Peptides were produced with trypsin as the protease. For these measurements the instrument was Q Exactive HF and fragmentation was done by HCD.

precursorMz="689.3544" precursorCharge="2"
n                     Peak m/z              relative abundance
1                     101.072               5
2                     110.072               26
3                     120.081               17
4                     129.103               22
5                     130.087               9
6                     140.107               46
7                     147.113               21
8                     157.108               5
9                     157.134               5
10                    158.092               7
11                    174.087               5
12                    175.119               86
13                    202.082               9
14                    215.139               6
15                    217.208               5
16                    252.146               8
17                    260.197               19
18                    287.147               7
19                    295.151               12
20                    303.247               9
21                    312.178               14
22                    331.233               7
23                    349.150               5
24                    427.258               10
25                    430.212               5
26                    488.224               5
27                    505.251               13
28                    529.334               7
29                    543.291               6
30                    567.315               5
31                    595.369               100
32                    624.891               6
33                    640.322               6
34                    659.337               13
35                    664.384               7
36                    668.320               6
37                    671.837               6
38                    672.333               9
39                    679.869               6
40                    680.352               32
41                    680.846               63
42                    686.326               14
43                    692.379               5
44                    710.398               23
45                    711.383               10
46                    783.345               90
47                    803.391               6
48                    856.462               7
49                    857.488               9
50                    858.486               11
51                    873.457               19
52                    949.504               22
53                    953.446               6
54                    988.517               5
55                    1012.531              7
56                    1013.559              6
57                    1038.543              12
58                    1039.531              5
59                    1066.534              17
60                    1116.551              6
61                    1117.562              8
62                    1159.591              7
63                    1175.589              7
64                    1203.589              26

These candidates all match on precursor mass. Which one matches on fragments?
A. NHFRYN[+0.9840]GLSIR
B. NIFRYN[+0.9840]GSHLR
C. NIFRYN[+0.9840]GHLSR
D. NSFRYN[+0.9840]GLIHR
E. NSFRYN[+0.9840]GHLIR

Candidate D. Matched fragment ions of the b and y series: 2 for A, 3 for B, 3 for C, 13 for D and 10 for E.

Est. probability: 99%
Assignments:
110.072 Imm-H
120.081 Imm-F
157.108 y1-H2O
158.092 y1-NH3
174.087 a2
175.119 y1
202.082 b2
295.151 y2-NH3
312.178 y2
349.150 b3
488.224 b4-NH3
505.251 b4
595.369 y5
640.322 a5
668.320 b5
680.352 parent-H2O(2+)
680.846 parent-NH3(2+)
710.398 y6
783.345 b6
873.457 y7
953.446 b8
1012.531 y8-NH3
1038.543 a9
1066.534 b9
1159.591 y9-NH3
1203.589 b10